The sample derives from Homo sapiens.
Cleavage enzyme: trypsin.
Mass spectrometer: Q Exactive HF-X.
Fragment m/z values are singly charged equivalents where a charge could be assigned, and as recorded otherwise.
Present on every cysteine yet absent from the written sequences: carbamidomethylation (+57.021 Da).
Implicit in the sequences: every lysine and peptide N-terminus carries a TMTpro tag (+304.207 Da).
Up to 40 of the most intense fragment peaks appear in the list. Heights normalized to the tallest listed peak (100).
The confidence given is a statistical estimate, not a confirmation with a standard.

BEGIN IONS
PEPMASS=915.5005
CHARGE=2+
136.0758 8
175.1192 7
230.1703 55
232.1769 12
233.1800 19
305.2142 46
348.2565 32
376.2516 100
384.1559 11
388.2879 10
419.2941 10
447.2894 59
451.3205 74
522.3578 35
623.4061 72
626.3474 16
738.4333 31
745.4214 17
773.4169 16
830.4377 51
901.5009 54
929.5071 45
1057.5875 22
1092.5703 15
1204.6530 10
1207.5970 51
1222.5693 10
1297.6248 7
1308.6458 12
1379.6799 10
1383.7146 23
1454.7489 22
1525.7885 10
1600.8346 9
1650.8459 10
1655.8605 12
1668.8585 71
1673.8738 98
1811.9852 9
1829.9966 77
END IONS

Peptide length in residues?
The peptide is 11 residues long.

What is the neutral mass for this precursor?
Multiplying (m/z − 1.00728) by 2 gives a neutral mass of 1828.986 Da.

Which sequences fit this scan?
ASYFGAYDTVK [very strong, 99%]

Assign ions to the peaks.
136.0758 (imm. Y) | 305.2142 (whole tag) | 348.2565 (a1+) | 376.2516 (b1+) | 451.3205 (y1+) | 626.3474 (b3+) | 745.4214 (a4+) | 773.4169 (b4+) | 830.4377 (b5+) | 1057.5875 (y7+) | 1204.6530 (y8+) | 1379.6799 (b10+) | 1454.7489 (y10+) | 1829.9966 (precursor+)

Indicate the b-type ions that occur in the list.
b1, b3, b4, b5 and b10.

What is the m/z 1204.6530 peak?
The peak at m/z 1204.6530 is y8+: the last 8 residues (FGAYDTVK), charge 1+.

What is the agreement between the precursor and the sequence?
The expected m/z is 915.5001, making the error +0.4 ppm.

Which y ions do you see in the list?
y1, y7, y8 and y10.